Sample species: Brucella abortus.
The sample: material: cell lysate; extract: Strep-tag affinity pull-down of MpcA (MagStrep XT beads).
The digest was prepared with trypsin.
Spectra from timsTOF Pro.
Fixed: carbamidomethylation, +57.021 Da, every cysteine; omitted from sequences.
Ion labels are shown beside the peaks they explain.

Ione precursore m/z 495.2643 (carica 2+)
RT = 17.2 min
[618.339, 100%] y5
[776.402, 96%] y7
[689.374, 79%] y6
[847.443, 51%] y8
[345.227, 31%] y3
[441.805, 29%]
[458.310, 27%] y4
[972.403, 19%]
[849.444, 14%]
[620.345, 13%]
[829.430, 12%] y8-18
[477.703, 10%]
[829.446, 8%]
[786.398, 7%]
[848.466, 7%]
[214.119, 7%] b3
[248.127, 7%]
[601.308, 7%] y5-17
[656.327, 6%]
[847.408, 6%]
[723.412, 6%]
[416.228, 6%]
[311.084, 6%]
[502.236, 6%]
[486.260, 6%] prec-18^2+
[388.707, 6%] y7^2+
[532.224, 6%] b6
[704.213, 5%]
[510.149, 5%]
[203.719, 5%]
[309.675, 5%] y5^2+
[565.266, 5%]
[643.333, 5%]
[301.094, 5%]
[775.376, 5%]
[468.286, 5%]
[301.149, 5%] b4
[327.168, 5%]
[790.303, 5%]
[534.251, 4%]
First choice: AAASACIAVR 0.99
Precursor error: +1.7 ppm
Explained intensity: 68%
Bond coverage: 6 of 9
From protein: Phosphate ABC transporter, phosphate-binding protein (BruAb1_2113, Q57AC5)
Residues: 209-218
Stretches of unproven order: A8-R10